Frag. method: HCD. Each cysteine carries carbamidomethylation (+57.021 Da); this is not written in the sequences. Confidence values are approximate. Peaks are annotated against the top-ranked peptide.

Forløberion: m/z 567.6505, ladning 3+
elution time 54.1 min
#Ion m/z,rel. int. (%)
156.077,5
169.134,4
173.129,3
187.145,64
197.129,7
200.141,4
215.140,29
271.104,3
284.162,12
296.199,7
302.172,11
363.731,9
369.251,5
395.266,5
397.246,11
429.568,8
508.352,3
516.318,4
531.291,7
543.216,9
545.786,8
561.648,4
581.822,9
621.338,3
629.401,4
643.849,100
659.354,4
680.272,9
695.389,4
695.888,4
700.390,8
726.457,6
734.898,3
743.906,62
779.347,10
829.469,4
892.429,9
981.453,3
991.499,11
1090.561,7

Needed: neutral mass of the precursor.
Result 1699.930 Da; calc: (m/z − 1.00728) × 3.

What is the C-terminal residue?
Histidine, i.e. H.

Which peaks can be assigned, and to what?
{"y(1)": 156.08, "y(2)": 271.10, "y(5)": 543.22, "y(6)": 680.27, "y(7)": 779.35, "y(8)": 892.43, "y(9)": 991.50, "y(10)": 1090.56, "y(10)^2+": 545.79, "y(12)^2+": 643.85, "y(13)^2+": 700.39, "y(14)^2+": 743.91, "b(2)": 215.14, "b(3)": 302.17, "y(14)-18^2+": 734.90, "b(2)-18": 197.13, "b(3)-18": 284.16, "b(4)-18": 397.25, "a(2)": 187.15, "parent-18^3+": 561.65, "internal-PVV": 296.20, "internal-PVVV": 395.27, "internal-PVVVI": 508.35}

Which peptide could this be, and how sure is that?
TLSLPVVVIVHGSQDH (high, 99%)

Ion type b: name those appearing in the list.
b2 and b3.

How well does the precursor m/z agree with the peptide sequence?
The calculated m/z equals 567.6492; accordingly, the error equals +2.3 ppm.

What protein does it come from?
Signal transducer and activator of transcription 5A (STAT5A, P42229), residues 461 to 476.

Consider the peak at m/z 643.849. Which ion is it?
m/z 643.849 represents y(12)^2+, namely the last 12 residues (PVVVIVHGSQDH), charge 2+.